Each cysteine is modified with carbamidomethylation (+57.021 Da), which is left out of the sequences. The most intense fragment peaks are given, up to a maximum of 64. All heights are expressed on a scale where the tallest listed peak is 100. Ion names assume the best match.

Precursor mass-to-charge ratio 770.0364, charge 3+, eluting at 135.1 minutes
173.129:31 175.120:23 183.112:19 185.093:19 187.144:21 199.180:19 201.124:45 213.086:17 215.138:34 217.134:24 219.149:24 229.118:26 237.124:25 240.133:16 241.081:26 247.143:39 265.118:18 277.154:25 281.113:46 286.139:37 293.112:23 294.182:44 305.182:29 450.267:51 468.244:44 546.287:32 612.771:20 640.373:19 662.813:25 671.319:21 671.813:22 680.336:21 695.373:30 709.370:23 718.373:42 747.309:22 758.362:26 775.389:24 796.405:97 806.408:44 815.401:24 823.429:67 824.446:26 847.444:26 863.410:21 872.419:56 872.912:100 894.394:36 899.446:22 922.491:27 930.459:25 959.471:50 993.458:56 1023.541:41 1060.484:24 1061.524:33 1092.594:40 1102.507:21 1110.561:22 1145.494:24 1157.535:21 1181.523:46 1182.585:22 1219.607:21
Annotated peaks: 305.182 y3 +SAK; 468.244 y4 +Y; 695.373 y6 +NI; 823.429 y7 +Q; 922.491 y8 +V; 1023.541 y9 +T; 747.309 b6; 894.394 b7 +F; 993.458 b8 +V; 201.124 y2-NH3; 806.408 y7-NH3
Putative peptide: YPEDLEFVYETVQNIYSAK (0.98)
Elemental formula: C107H154N22O35
Intensity explained: 22%
Backbone bonds with an ion: 9 of 18
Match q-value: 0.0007
Observed mass: 2307.087 Da
Order not shown by the fragments: Y1-E6, Y9-E10, N14-I15, S17-K19

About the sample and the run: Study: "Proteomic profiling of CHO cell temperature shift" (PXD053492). Species sampled: Cricetulus griseus. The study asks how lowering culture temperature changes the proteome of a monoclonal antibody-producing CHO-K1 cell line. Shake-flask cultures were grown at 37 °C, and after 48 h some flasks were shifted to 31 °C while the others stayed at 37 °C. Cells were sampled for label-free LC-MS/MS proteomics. Conditions of this sample: strain: CHO-K1 (monoclonal antibody producing); material: cells; medium: SFM-II; treatment: temperature shift to 31 °C. The digesting enzyme was trypsin. Instrument and fragmentation method: Orbitrap Eclipse, HCD.